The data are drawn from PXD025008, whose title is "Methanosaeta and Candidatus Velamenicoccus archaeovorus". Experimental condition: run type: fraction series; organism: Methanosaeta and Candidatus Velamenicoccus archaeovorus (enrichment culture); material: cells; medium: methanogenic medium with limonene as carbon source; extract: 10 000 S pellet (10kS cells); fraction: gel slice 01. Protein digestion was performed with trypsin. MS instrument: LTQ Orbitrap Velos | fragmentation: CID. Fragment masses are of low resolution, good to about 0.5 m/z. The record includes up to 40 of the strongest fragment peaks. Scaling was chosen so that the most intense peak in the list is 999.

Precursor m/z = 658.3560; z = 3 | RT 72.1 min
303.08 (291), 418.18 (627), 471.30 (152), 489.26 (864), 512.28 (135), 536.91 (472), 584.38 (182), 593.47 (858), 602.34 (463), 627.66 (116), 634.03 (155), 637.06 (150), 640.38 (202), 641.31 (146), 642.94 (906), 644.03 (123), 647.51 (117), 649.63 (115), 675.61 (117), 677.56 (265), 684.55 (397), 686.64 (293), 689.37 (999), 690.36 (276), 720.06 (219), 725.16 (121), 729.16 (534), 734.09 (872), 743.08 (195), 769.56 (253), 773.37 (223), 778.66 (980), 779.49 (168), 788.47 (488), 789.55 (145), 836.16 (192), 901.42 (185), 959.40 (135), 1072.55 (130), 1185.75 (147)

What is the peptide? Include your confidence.
DTKEEAVSVLLVSIADQR
P(correct): 0.99
Runners-up: none

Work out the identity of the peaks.
303.08 y2, 418.18 y3, 489.26 y4, 602.34 y5, 689.37 y6, 788.47 y7, 901.42 y8, 773.37 b7, 959.40 b9, 1072.55 b10, 536.91 b10^2, 1185.75 b11, 593.47 b11^2, 642.94 b12^2, 686.64 b13^2, 743.08 b14^2, 778.66 b15^2, 836.16 b16^2, 634.03 b12-18^2, 734.09 b14-18^2, 769.56 b15-18^2, 471.30 b9-18^2 or y4-18, 584.38 b11-18^2 or y5-18, 677.56 b13-18^2 or y13-17^2, 690.36 y6+i, 789.55 y7+i

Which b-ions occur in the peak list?
b7, b9, b10, b11, b12, b13, b14, b15 and b16.

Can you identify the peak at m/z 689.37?
That's y6 at m/z 689.37, in other words the last 6 residues (SIADQR), charge 1+.